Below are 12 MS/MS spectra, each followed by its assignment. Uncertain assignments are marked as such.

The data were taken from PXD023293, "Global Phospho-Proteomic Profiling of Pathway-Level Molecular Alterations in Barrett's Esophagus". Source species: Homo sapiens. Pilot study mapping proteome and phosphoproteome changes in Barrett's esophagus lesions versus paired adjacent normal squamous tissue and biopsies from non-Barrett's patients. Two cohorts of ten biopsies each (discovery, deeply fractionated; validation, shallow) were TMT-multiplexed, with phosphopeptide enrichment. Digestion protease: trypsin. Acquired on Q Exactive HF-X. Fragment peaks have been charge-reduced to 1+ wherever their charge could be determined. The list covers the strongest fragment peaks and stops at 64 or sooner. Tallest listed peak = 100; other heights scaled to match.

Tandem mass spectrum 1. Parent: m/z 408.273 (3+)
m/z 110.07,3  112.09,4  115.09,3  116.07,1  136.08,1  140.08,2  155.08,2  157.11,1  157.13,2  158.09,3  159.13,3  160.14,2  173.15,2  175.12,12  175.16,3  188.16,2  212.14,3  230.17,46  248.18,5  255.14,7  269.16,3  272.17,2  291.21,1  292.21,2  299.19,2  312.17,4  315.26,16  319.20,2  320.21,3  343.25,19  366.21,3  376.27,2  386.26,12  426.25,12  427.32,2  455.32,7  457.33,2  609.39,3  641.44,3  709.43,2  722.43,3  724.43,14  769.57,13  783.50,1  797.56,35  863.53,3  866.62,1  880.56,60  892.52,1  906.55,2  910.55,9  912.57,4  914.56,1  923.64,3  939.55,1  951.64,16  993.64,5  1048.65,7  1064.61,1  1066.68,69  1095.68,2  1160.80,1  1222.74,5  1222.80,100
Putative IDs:
#1 [TMT6plex]-IPK[TMT6plex]PGPR (98%)
Order not fixed by the main ion series: P4-G5
Interpreted peaks:
112.09 → immonium R-NH3
157.11 → y1-H2O
158.09 → y1-NH3
175.12 → y1
230.17 → tag ion
255.14 → y2-NH3
272.17 → y2
312.17 → y3-NH3
315.26 → a1
343.25 → b1
426.25 → y4
609.39 → internal PK[TMT6plex]PG
769.57 → a3
783.50 → y5
797.56 → b3
863.53 → y6-NH3
880.56 → y6
923.64 → a5
951.64 → b5
1222.80 → precursor

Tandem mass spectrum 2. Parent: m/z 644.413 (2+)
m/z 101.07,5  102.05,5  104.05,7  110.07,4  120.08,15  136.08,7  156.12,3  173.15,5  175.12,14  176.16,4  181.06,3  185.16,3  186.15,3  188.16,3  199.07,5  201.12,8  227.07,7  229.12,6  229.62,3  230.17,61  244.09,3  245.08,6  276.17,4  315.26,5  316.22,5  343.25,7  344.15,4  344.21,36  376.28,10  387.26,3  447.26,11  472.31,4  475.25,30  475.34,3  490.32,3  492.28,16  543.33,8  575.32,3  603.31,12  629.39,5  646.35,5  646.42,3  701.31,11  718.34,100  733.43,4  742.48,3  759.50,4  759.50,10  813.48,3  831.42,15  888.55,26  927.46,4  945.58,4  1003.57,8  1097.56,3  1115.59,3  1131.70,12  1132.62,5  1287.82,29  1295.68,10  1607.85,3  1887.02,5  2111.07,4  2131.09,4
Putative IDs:
#1 [TMT6plex]-IEGIRNK[TMT6plex] (80%)
#2 anything else (20%)
Interpreted peaks:
102.05 → immonium E
230.17 → tag ion
315.26 → a1
343.25 → b1
376.28 → y1
472.31 → y2-H2O
490.32 → y2
629.39 → y3-NH3
646.42 → y3
742.48 → y4-NH3
759.50 → y4
945.58 → y6
1287.82 → precursor

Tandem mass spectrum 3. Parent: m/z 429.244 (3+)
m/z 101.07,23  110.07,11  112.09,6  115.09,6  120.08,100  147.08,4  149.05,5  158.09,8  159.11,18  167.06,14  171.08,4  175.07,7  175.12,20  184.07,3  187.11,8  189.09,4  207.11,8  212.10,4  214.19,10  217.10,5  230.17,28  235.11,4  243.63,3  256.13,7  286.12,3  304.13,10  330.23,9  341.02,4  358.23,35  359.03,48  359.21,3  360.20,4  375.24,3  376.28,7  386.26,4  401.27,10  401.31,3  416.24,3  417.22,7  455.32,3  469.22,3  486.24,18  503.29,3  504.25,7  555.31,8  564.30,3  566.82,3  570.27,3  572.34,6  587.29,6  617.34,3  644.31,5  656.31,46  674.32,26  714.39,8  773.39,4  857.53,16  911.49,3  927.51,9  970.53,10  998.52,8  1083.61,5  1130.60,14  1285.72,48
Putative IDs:
#1 [TMT6plex]-EGRPNQSLR (90%)
Order not fixed by the main ion series: none
Interpreted peaks:
101.07 → immonium Q
112.09 → immonium R-NH3
158.09 → y1-NH3
175.12 → y1
230.17 → tag ion
359.21 → b1
375.24 → y3
416.24 → b2
503.29 → y4
555.31 → b3-NH3
572.34 → b3
617.34 → y5
714.39 → y6
911.49 → b6
927.51 → y8
970.53 → a7
998.52 → b7
1285.72 → precursor

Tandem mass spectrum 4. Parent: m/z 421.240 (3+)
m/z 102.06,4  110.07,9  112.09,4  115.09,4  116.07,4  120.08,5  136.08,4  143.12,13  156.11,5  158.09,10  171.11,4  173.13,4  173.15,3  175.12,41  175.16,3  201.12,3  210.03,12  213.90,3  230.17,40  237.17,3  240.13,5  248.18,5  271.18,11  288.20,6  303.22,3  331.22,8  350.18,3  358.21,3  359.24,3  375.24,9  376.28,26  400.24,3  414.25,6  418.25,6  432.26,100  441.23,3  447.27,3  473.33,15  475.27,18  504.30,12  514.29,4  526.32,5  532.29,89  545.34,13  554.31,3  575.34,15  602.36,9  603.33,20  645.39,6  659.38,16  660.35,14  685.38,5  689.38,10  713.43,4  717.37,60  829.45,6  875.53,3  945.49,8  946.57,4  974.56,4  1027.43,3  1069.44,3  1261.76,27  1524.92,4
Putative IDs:
#1 [TMT6plex]-TSGGAGGLGSLR (99%)
Order not fixed by the main ion series: none
Interpreted peaks:
112.09 → immonium R-NH3
143.12 → internal GL-CO
158.09 → y1-NH3
171.11 → internal GL
173.13 → internal SL-CO
175.12 → y1
201.12 → internal SL
230.17 → tag ion
271.18 → y2-NH3
288.20 → y2
303.22 → a1
331.22 → b1
358.21 → y3-NH3
375.24 → y3
400.24 → b2-H2O
414.25 → y4-H2O
418.25 → b2
432.26 → y4
447.27 → a3
475.27 → b3
504.30 → a4
514.29 → b4-H2O
532.29 → b4
545.34 → y5
575.34 → a5
602.36 → y6
603.33 → b5
659.38 → y7
660.35 → b6
689.38 → a7
717.37 → b7

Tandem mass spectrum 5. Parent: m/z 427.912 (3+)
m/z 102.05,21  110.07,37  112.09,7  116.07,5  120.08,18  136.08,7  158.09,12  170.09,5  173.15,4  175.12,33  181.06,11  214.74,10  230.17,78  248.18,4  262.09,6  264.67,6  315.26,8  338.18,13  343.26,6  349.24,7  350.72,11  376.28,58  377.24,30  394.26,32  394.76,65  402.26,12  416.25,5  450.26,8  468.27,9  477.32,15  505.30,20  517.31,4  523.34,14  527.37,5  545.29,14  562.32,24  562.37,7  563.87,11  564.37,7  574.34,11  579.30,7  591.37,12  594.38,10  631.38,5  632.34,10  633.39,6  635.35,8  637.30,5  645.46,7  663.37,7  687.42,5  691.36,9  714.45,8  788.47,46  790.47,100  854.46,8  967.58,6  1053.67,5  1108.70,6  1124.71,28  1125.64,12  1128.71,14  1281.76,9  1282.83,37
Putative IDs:
#1 [TMT6plex]-FQGENTK[TMT6plex] (99%)
Order not fixed by the main ion series: none
Interpreted peaks:
102.05 → immonium E
120.08 → immonium F
230.17 → tag ion
349.24 → a1
376.28 → y1
377.24 → b1
477.32 → y2
505.30 → b2
545.29 → b3-NH3
562.32 → b3
574.34 → y3-NH3
591.37 → y3
663.37 → a4
691.36 → b4

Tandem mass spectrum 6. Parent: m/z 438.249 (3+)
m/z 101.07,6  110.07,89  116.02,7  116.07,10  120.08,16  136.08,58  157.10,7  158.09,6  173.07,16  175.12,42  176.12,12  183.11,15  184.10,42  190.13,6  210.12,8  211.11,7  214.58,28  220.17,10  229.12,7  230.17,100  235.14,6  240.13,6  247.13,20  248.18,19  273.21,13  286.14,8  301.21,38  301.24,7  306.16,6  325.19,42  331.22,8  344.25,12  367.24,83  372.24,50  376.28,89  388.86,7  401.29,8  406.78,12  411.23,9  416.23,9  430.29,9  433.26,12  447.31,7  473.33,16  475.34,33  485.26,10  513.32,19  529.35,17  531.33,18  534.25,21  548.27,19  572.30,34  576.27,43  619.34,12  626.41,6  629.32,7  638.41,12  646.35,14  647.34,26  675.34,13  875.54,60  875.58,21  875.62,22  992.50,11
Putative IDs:
#1 [TMT6plex]-EGC[Carbamidomethyl]VYVK[TMT6plex] (95%)
Order not fixed by the main ion series: E1-G2
Interpreted peaks:
136.08 → immonium Y
230.17 → tag ion
331.22 → a1
376.28 → y1
416.23 → b2
475.34 → y2
548.27 → a3
576.27 → b3
638.41 → y3
647.34 → a4
675.34 → b4

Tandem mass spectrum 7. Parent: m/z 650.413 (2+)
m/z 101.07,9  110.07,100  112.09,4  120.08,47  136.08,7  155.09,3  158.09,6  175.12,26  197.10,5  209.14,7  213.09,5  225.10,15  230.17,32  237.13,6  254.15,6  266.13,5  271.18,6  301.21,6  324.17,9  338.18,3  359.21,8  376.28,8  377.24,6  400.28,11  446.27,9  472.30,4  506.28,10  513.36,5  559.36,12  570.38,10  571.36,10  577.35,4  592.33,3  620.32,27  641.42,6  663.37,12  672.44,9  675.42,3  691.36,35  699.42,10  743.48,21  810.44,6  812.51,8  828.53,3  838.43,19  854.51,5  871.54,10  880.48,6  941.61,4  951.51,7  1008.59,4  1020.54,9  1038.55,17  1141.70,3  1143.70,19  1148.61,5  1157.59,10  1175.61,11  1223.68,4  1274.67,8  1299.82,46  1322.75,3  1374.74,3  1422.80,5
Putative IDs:
#1 [TMT6plex]-EIVQIILSR (90%)
Order not fixed by the main ion series: I6-S8
Interpreted peaks:
101.07 → immonium Q
112.09 → immonium R-NH3
158.09 → y1-NH3
175.12 → y1
230.17 → tag ion
301.21 → y5++
359.21 → b1
472.30 → b2
571.36 → b3
699.42 → b4
812.51 → b5
828.53 → y7
941.61 → y8
1299.82 → precursor

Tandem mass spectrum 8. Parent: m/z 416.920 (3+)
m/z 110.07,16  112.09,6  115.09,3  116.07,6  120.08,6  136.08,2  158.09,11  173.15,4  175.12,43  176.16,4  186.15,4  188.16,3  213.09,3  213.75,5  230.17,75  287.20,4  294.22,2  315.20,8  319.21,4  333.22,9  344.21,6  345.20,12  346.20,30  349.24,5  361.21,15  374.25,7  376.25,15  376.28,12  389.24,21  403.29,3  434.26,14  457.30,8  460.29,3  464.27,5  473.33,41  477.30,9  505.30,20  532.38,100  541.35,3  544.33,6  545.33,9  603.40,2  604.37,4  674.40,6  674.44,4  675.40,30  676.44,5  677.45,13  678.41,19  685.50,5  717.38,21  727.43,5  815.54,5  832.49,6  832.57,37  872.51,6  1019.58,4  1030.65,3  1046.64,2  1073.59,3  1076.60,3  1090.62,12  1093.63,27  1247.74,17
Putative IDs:
#1 [TMT6plex]-FGAPDK[TMT6plex]R (95%)
Order not fixed by the main ion series: P4-D5
Interpreted peaks:
112.09 → immonium R-NH3
120.08 → immonium F
158.09 → y1-NH3
175.12 → y1
230.17 → tag ion
315.20 → y3-H2O++
349.24 → a1
434.26 → b2
477.30 → a3
505.30 → b3
532.38 → y2
717.38 → b5
727.43 → y4-NH3
872.51 → y6

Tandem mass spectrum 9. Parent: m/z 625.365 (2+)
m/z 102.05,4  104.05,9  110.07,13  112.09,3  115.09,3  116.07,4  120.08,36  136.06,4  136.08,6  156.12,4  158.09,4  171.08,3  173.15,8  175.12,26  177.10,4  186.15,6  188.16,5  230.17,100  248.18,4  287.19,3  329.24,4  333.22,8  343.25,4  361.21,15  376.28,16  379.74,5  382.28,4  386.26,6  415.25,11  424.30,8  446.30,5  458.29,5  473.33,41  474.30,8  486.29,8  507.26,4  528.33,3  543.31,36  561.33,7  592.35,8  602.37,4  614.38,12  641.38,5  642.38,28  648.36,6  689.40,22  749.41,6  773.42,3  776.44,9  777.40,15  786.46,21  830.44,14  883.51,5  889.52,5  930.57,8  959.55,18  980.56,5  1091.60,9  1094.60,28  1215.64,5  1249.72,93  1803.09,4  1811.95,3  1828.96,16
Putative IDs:
#1 [TMT6plex]-MLSSEPK[TMT6plex] (99%)
Order not fixed by the main ion series: none
Interpreted peaks:
102.05 → immonium E
104.05 → immonium M
230.17 → tag ion
333.22 → a1
361.21 → b1
376.28 → y1
446.30 → a2
473.33 → y2
474.30 → b2
561.33 → b3
602.37 → y3
648.36 → b4
689.40 → y4
749.41 → a5
776.44 → y5
777.40 → b5
889.52 → y6
1249.72 → precursor

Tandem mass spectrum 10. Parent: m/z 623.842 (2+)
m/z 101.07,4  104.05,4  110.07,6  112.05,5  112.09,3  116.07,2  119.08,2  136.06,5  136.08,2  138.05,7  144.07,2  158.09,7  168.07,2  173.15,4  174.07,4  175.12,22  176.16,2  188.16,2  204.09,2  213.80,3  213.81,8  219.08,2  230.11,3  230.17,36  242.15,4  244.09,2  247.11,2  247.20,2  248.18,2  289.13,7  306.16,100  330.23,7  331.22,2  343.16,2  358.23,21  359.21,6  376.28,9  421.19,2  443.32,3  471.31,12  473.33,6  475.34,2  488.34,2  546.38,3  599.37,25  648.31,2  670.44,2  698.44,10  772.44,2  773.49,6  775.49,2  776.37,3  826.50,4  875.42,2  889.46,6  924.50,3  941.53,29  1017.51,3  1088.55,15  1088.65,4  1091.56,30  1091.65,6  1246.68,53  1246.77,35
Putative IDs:
#1 [TMT6plex]-QLQVQDMR (99%)
Order not fixed by the main ion series: none
Interpreted peaks:
101.07 → immonium Q
104.05 → immonium M
112.09 → immonium R-NH3
158.09 → y1-NH3
175.12 → y1
230.17 → tag ion
242.15 → internal LQ
244.09 → internal QD
289.13 → y2-NH3
306.16 → y2
330.23 → a1
343.16 → internal VQD
358.23 → b1
421.19 → y3
443.32 → a2
471.31 → b2
599.37 → b3
648.31 → y5
670.44 → a4
698.44 → b4
776.37 → y6
826.50 → b5
889.46 → y7
924.50 → b6-NH3
941.53 → b6
1246.68 → precursor

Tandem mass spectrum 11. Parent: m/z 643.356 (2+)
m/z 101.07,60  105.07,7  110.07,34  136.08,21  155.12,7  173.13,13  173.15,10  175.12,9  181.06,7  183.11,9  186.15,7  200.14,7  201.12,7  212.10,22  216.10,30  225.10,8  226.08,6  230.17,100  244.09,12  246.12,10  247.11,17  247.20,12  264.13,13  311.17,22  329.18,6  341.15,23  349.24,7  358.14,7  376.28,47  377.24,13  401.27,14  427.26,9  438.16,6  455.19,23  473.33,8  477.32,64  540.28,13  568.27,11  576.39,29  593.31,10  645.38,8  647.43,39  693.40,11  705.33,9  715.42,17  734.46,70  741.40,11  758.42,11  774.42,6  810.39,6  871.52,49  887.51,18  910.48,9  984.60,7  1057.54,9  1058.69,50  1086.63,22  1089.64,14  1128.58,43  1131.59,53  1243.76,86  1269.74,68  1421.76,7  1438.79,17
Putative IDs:
#1 [TMT6plex]-FSESETK[TMT6plex] (90%)
Order not fixed by the main ion series: S2-E3, S4-E5
Interpreted peaks:
230.17 → tag ion
349.24 → a1
376.28 → y1
377.24 → b1
477.32 → y2
593.31 → b3
693.40 → y4

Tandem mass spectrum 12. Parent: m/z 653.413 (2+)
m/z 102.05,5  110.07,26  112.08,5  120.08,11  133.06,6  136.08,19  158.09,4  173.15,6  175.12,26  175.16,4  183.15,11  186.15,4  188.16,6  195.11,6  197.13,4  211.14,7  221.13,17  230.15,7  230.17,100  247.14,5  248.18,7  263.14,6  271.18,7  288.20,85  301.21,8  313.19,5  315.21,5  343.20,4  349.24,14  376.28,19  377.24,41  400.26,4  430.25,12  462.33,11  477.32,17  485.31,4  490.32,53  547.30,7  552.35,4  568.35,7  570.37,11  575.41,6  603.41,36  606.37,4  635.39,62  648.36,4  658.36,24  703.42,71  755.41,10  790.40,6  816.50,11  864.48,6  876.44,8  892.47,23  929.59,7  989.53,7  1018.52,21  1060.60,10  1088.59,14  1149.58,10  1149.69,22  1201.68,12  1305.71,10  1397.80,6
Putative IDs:
#1 [TMT6plex]-FLLPETK[TMT6plex] (99%)
Order not fixed by the main ion series: none
Interpreted peaks:
102.05 → immonium E
120.08 → immonium F
230.17 → tag ion
349.24 → a1
376.28 → y1
377.24 → b1
462.33 → a2
477.32 → y2
490.32 → b2
575.41 → a3
603.41 → b3
606.37 → y3
703.42 → y4
816.50 → y5
929.59 → y6